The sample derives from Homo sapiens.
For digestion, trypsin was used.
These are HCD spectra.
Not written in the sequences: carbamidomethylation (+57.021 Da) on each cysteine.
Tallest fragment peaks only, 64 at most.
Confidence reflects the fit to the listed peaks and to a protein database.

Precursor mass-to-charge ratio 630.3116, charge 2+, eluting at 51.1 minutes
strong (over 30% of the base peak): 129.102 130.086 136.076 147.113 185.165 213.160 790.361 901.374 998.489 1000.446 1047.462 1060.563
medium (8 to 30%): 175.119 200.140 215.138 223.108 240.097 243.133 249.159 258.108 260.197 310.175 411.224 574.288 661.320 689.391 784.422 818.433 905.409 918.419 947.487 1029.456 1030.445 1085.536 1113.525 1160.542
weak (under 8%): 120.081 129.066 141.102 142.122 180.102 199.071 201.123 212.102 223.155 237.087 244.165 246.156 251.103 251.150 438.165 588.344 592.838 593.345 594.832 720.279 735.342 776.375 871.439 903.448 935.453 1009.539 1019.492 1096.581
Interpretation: VIQ[Deamidated]QESYTYK
Est. probability: 0.98
Mods: deamidation on Q3
Formula: C57H86N12O20
Calculated mass: 1258.6081 Da
Precursor error: +0.4 ppm
Intensity explained: 58%
Bond coverage: 9 of 9
Organism: Homo sapiens
Explained peaks: 185.165 (a2), 1047.462 (y8), 129.102 (y1-H2O), 147.113 (y1), 136.076 (imm. Y), 213.160 (b2), 130.086 (y1-NH3), 790.361 (y6), 661.320 (y5), 918.419 (y7), 411.224 (y3), 1029.456 (y8-H2O), 310.175 (y2), 574.288 (y4), 1160.542 (y9), 215.138 (int. IQ[Deamidated]-CO), 258.108 (int. Q[Deamidated]Q), 243.133 (int. IQ[Deamidated]), 223.108 (int. SY-CO), 1030.445 (y8-NH3), 251.103 (int. SY)